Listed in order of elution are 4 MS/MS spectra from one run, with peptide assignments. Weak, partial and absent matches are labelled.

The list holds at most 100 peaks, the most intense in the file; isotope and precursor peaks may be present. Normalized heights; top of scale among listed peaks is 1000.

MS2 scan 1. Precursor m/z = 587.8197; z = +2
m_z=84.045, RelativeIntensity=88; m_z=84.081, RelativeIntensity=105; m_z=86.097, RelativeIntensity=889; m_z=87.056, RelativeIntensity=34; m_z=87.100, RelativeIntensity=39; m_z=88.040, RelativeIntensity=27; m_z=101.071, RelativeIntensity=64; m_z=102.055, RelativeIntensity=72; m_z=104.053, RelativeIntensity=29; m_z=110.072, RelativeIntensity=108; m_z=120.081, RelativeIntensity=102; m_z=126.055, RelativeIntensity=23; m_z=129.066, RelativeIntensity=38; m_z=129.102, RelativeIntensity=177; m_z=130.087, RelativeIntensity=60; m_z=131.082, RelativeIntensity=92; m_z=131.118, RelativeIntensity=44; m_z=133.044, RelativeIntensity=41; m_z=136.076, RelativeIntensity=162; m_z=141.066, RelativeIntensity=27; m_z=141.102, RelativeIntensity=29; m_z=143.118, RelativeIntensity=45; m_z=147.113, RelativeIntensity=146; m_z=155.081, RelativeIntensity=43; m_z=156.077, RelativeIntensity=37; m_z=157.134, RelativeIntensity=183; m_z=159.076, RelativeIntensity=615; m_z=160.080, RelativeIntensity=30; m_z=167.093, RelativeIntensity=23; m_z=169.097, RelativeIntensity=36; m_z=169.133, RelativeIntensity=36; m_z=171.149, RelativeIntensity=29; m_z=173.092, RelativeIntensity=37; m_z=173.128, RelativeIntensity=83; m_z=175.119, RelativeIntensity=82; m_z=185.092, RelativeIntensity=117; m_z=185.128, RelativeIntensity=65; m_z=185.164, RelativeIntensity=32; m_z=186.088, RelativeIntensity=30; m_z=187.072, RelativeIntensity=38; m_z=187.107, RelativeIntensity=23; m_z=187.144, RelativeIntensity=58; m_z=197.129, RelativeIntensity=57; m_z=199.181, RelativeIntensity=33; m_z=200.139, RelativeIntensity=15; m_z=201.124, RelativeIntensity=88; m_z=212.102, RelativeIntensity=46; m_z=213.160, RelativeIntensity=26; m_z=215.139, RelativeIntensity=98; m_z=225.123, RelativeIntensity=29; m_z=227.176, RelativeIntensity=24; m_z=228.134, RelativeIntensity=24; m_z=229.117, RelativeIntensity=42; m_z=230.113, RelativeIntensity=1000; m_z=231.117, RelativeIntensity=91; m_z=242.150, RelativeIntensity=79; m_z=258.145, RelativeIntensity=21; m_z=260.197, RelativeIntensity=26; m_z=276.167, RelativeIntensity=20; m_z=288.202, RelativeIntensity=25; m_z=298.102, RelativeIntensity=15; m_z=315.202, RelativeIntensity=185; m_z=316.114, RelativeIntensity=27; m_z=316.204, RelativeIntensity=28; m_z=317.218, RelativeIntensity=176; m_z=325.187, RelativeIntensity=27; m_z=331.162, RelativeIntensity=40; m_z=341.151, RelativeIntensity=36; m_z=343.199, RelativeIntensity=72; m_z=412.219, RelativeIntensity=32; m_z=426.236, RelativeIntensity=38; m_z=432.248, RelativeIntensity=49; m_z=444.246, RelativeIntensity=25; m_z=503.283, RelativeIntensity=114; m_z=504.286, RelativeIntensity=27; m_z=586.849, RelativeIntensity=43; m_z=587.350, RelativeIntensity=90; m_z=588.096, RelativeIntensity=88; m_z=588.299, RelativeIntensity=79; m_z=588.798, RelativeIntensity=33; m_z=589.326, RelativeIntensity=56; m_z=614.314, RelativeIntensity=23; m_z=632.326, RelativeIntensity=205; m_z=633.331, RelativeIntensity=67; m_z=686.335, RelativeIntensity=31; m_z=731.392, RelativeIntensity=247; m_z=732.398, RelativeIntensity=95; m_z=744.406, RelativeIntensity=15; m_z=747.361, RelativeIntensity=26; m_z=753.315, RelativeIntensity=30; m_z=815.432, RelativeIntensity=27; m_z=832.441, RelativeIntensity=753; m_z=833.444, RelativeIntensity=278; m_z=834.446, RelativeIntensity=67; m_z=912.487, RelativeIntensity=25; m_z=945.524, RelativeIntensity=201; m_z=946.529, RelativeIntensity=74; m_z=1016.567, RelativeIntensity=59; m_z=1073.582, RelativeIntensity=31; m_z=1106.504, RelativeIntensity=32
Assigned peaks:
84.045: Imm-E-H2O
84.081: Imm-K-NH3
86.097: Imm-L/I
87.100: Imm-L/I 13C
88.040: Imm-D
101.071: Imm-Q
102.055: Imm-E
129.102: y_1-H2O+
130.087: y_1-NH3+
147.113: y_1+
200.139: y_2-H2O+
201.124: y_2-NH3+
212.102: b_2-H2O+
229.117: DL internal
230.113: b_2+
231.117: b_2+ 13C
242.150: QL internal
258.145: EK internal
315.202: a_3+
316.204: a_3+ 13C
325.187: b_3-H2O+
343.199: b_3+
832.441: y_7+
833.444: y_7+ 13C
834.446: y_7+ 13C2
945.524: y_8+
946.529: y_8+ 13C
1073.582: y_9+
Top candidate: TQLEKDLEAK (tentative)

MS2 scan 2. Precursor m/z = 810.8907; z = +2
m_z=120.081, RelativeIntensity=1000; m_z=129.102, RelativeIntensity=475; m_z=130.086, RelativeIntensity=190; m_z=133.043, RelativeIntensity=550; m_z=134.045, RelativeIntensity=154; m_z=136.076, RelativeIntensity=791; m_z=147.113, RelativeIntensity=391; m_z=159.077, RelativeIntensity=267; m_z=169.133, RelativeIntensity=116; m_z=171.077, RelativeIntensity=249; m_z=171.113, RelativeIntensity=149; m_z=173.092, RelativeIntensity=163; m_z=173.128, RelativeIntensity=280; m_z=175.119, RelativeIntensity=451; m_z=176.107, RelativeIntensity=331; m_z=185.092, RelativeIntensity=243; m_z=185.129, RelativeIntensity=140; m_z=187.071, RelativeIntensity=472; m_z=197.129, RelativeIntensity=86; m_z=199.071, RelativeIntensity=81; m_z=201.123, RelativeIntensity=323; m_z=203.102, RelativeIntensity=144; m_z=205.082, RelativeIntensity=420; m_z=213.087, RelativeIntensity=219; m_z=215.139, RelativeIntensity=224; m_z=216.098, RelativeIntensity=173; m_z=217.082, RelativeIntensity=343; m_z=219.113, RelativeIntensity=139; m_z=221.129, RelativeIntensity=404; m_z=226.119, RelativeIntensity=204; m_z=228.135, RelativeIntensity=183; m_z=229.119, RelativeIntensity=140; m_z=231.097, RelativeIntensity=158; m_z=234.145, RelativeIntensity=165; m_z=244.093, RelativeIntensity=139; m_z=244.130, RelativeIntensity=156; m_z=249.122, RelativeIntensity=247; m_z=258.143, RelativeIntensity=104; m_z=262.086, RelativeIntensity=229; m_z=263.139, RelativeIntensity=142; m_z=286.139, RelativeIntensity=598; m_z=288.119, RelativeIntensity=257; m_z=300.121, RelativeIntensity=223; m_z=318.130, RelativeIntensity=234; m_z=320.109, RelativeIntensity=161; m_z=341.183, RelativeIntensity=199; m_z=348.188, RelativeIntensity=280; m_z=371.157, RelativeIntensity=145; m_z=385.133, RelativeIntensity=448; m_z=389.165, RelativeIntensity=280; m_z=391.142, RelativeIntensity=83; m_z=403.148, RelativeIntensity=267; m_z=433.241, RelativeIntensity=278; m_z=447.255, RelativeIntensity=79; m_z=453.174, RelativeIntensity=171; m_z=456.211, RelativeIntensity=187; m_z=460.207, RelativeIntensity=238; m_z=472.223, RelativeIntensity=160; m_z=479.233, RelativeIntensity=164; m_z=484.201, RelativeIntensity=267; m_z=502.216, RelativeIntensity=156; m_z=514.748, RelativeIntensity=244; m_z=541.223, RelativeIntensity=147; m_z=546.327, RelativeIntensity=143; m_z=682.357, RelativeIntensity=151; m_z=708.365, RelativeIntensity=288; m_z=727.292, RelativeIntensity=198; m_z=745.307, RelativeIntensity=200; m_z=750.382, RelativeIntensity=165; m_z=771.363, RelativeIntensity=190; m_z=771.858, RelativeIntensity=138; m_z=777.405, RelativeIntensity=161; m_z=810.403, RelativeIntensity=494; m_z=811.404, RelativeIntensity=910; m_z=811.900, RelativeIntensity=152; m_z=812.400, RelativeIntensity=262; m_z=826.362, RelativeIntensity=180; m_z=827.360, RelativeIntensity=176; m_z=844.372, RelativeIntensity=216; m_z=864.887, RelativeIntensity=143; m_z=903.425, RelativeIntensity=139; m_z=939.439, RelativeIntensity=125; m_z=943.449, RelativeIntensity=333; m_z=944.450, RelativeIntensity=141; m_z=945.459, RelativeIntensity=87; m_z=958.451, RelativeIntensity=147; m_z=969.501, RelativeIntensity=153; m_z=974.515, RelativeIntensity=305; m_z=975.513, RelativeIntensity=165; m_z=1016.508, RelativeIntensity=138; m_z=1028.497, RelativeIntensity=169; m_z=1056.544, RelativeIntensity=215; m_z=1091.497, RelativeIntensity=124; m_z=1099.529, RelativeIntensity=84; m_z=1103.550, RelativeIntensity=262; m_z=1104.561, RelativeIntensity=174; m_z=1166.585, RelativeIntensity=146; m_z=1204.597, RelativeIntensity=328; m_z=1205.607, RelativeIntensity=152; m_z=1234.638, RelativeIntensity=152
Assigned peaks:
129.102: y_1-H2O+
130.086: y_1-NH3+
147.113: y_1+
171.113: b_2+
258.143: a_3+
286.139: b_3+
433.241: y_4+
546.327: y_5+
974.515: y_9+
975.513: y_9+ 13C
1103.550: y_10+
1104.561: y_10+ 13C
1204.597: y_11+
1205.607: y_11+ 13C
Top candidate: IGDMTEEDALLSAQK (fairly confident)
Molecular formula: C67H113N17O27S
Calculated mass: 1619.7713 Da
Backbone bonds with an ion: 8 of 14
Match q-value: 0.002

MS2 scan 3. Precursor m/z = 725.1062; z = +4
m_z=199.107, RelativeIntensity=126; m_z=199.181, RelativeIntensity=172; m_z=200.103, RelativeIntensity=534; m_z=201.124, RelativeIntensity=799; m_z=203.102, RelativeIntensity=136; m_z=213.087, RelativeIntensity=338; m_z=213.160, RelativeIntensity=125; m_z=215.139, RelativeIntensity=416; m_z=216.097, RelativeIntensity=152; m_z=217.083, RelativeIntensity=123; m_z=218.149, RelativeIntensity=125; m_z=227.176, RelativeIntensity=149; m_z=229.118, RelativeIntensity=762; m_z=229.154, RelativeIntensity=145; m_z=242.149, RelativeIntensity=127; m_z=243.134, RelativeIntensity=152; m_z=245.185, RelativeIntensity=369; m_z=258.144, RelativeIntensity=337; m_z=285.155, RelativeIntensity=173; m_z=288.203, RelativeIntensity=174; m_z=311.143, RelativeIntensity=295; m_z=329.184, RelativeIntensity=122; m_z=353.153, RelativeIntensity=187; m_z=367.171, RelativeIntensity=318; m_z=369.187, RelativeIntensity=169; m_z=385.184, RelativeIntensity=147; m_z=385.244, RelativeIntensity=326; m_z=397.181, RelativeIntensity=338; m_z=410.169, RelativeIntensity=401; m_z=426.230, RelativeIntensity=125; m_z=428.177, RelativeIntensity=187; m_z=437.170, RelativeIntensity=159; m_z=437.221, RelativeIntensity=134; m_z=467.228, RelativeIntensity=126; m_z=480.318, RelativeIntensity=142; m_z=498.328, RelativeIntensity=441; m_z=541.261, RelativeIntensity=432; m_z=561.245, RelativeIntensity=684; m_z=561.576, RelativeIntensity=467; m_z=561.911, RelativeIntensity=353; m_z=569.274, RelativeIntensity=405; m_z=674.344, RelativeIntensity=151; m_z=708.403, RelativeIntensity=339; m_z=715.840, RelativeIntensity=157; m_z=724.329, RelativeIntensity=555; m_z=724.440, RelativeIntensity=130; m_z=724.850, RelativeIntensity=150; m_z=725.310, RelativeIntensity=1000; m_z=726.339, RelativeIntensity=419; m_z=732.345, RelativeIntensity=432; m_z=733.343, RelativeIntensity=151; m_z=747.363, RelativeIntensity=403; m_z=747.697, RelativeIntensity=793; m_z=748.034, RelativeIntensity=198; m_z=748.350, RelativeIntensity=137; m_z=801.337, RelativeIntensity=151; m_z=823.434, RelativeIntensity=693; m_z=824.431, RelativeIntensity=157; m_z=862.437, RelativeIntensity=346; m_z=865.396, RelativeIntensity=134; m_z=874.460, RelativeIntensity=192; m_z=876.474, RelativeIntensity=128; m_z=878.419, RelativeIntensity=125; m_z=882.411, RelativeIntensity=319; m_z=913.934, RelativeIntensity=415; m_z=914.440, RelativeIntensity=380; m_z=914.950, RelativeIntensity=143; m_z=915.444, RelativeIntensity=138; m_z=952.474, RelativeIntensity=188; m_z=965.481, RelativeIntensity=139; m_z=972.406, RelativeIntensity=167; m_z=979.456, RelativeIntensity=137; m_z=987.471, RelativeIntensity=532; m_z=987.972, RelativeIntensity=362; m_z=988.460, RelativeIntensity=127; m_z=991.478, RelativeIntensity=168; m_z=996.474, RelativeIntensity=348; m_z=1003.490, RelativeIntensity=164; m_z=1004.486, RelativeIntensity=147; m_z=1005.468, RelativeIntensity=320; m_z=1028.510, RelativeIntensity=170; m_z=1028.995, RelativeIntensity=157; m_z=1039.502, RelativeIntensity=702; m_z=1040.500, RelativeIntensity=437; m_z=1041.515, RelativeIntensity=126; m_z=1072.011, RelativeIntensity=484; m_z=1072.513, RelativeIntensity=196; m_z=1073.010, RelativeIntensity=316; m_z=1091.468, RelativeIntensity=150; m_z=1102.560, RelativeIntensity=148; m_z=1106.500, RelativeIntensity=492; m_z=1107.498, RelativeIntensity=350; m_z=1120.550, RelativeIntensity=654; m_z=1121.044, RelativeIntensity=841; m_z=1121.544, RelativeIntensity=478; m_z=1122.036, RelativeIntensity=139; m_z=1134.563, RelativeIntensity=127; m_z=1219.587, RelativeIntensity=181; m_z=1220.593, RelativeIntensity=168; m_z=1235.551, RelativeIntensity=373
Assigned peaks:
203.102: a_2+
213.087: b_2-H2O+
216.097: ASG internal
242.149: GAL internal
258.144: SGL internal
329.184: ASGL internal
385.244: ALSL internal
428.177: b_5-H2O+
467.228: SLEH internal
541.261: b_6-H2O+
569.274: y_5+
732.345: y_6+
733.343: y_6+ 13C
747.363: y_20+++
747.697: y_20+++ 13C
748.034: y_20+++ 13C2
952.474: b_11-H2O+
991.478: y_17-NH3++
1005.468: y_8+
1028.510: y_18++
1072.011: y_19++
1072.513: y_19++ 13C
1073.010: y_19++ 13C2
1120.550: y_20++
1121.044: y_20++ 13C
1121.544: y_20++ 13C2
1122.036: y_20++ 13C3
1235.551: y_10+
Top candidate: ETASGLVPSGALSLEHITEC(+57.02)LYGEHAR (fairly confident)
Molecular formula: C124H197N35O43S
Calculated mass: 2896.4025 Da
Backbone bonds with an ion: 7 of 26
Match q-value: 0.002

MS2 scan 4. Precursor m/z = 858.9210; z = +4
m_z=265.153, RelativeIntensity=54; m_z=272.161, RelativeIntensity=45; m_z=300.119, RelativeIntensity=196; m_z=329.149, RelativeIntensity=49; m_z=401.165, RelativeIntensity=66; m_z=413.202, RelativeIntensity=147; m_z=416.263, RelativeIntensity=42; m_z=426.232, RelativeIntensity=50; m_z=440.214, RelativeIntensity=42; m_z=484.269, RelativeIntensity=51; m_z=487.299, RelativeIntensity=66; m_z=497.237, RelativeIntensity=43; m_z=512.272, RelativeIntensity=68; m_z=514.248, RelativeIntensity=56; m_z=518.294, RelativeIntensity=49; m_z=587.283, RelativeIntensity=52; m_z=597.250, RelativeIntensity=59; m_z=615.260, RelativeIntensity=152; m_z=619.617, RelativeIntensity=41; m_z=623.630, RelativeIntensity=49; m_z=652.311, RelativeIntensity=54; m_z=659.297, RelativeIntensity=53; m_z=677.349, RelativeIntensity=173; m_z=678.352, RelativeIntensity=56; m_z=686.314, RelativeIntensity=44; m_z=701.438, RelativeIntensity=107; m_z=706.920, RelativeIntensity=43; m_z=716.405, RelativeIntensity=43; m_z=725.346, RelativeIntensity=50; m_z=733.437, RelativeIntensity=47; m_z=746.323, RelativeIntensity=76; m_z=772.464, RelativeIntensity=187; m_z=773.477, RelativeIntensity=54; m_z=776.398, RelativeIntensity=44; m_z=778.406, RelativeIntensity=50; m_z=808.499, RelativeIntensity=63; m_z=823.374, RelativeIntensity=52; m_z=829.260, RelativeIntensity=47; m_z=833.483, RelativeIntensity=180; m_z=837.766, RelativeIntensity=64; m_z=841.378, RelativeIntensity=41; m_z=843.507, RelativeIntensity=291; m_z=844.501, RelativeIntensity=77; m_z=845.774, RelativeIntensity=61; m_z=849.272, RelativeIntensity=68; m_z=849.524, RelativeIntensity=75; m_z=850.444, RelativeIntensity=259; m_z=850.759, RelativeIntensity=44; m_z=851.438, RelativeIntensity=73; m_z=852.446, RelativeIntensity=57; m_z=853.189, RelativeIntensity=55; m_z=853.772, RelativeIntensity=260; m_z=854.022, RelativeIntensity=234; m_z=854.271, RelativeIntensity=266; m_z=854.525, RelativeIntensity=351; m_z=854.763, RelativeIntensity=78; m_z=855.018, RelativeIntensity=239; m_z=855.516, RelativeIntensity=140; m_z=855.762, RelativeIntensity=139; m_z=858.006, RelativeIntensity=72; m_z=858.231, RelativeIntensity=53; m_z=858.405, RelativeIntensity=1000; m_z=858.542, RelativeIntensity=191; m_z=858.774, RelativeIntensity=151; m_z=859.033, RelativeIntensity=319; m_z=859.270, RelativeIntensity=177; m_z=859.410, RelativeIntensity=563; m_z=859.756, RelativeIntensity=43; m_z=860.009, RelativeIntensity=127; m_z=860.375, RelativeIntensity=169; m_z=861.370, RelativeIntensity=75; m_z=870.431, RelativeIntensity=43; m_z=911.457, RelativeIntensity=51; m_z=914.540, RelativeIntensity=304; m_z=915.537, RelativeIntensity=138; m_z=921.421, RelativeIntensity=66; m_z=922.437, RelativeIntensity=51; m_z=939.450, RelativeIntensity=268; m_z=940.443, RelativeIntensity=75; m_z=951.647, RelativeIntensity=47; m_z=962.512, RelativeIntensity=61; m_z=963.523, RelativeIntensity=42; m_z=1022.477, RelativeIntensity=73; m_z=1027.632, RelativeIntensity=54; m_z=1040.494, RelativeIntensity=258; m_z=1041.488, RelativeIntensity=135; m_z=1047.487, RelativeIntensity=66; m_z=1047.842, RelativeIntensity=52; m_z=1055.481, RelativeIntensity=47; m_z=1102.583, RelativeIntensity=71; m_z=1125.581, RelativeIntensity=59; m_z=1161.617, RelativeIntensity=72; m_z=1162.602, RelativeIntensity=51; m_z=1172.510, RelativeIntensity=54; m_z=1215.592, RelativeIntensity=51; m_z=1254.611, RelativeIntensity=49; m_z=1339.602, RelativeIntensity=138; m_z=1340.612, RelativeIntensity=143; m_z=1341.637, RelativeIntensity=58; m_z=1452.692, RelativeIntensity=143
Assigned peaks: nothing assigned
Top candidate: unknown

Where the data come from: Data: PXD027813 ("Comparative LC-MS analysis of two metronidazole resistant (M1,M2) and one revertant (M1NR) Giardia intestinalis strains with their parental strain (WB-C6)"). The sample was prepared from Giardia lamblia ATCC 50803. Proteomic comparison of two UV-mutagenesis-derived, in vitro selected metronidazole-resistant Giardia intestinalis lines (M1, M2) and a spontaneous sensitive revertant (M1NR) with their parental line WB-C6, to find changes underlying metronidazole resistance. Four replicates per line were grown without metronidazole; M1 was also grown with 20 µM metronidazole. The sample: material: trophozoite cells; medium: TYI-S-33; strain: WB-C6; genotype: parental, metronidazole sensitive. The proteins underwent trypsin digestion. Instrument = Q Exactive Plus; fragmentation = HCD.